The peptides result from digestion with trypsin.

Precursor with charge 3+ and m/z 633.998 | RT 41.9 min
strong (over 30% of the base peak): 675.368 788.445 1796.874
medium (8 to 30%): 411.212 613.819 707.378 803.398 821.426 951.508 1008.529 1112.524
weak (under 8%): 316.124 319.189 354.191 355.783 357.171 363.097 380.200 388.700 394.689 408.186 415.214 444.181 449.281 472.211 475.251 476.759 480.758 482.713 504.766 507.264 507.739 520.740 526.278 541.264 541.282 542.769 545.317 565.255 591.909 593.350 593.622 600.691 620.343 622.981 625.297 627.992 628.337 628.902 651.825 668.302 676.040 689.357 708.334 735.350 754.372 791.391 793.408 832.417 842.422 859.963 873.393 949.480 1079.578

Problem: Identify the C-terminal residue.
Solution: Lysine, K.

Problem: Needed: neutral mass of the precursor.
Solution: It is 1898.972 Da, since (m/z − 1.00728) × 3 gives that value.

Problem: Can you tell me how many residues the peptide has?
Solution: The peptide has 19 residues.

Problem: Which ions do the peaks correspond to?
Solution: 319.189 [y3], 675.368 [y6], 788.445 [y7], 951.508 [y8], 1008.529 [y9], 504.766 [y9^2], 1079.578 [y10], 449.281 [b4], 620.343 [b7], 707.378 [b8], 354.191 [b8^2], 821.426 [b9], 411.212 [b9^2], 949.480 [b11], 475.251 [b11^2], 1112.524 [b12], 791.391 [b16^2], 545.317 [b6-18], 689.357 [b8-18], 803.398 [b9-18], 627.992 [parent-18^3], 628.337 [parent-17^3], 316.124 [int. GGSN], 357.171 [int. LNE], 415.214 [int. ELTA]

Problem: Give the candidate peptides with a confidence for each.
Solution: IHVVGGGSNAGYLNELTAK
Match confidence: 0.99

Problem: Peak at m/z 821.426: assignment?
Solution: The signal at m/z 821.426 corresponds to b9, namely the first 9 residues (IHVVGGGSN), charge 1+.

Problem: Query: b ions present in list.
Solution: b4, b7, b8, b9, b11, b12 and b16.

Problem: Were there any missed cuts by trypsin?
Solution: The peptide contains none.

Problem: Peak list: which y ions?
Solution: y3, y6, y7, y8, y9 and y10.